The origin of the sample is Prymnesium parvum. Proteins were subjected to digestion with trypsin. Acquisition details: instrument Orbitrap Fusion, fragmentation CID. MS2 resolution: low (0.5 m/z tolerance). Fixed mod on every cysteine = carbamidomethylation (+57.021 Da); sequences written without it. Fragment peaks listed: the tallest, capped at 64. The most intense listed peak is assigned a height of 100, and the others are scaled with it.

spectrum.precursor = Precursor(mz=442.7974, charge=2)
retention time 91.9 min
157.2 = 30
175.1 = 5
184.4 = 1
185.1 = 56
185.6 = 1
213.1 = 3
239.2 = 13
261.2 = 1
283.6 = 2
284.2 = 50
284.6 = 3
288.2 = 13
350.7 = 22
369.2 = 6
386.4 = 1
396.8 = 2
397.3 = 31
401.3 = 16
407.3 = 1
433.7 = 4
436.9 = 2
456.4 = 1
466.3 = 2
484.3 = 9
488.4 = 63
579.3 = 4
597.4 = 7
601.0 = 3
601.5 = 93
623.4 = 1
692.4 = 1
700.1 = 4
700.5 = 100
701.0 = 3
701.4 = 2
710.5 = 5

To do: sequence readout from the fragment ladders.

Precursor m/z 442.7974, charge 2+, neutral mass 883.580 Da.

y ladder, starting at 19.018 for water plus a proton, read from the C-terminus:
y1 175.1: +156.1 = R
y2 288.2: +113.1 = L/I
y3 401.3: +113.1 = L/I
y4 488.4: +87.1 = S
y5 601.5: +113.1 = L/I
y6 700.5: +99.0 = V
How far from the last y ion to MH+? 184.1 = a mass that would fit A + L/I, or P + S

The b series goes from the N-terminus, and its starting value is a proton (1.007):
b2 185.1: +184.1 = a mass that would fit A + L/I, or P + S
b3 284.2: +99.1 = V
b4 397.3: +113.1 = L/I
b5 484.3: +87.0 = S
b6 597.4: +113.1 = L/I
b7 710.5: +113.1 = L/I
What is left from the last b ion to MH+ less water: 156.1 = R

Combined: <gap 184.1>VLSLLR. These steps give only the mass of each gap. L stands for leucine or isoleucine, which have the same mass.

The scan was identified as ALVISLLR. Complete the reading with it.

AL accounts for the 184.1 gap (calc. 184.121).
The whole peptide comes to 883.585 Da, against 883.580 measured.

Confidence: near certain
Peak annotations: 157.2 -> a(2); 175.1 -> y(1); 185.1 -> b(2); 284.2 -> b(3); 288.2 -> y(2); 350.7 -> y(6)(2+); 369.2 -> a(4); 397.3 -> b(4); 401.3 -> y(3); 466.3 -> b(5)-H2O; 484.3 -> b(5); 488.4 -> y(4); 579.3 -> b(6)-H2O; 597.4 -> b(6); 601.5 -> y(5); 700.5 -> y(6); 710.5 -> b(7)